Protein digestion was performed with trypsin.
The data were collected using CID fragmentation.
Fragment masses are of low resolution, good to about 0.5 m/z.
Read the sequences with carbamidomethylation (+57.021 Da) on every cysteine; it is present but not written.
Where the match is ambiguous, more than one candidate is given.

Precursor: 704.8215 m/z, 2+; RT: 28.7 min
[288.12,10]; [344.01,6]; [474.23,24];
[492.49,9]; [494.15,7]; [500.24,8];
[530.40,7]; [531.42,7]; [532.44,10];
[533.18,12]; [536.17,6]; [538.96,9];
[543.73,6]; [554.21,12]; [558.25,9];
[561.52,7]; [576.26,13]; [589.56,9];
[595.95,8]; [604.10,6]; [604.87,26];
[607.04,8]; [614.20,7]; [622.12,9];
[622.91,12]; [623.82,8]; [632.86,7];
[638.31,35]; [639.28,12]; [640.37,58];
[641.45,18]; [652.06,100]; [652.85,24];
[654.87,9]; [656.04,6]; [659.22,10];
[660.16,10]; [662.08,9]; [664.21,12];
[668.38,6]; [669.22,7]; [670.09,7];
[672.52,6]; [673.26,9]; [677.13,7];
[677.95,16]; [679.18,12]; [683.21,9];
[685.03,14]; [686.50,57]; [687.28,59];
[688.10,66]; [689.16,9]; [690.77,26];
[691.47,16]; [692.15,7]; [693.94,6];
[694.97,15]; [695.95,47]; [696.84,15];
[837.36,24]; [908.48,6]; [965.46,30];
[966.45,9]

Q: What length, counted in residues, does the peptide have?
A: 14 residues.

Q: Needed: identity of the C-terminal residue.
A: Arginine, R.

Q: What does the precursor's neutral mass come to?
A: Subtract 1.00728 from the m/z and multiply the result by 2: 1407.628 Da.

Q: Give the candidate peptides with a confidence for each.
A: EAGGEGAM[+15.9949]SESVLR, 99%

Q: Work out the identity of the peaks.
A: y2 = 288.12, y4 = 474.23, b7-H2O = 554.21, y11^2 = 576.26, y12^2 = 604.87, y13^2 = 640.37, y6-NH3 = 673.26, precursor-H2O^2 = 695.95, y7 = 837.36, y8 = 908.48, y9 = 965.46, y9 13C = 966.45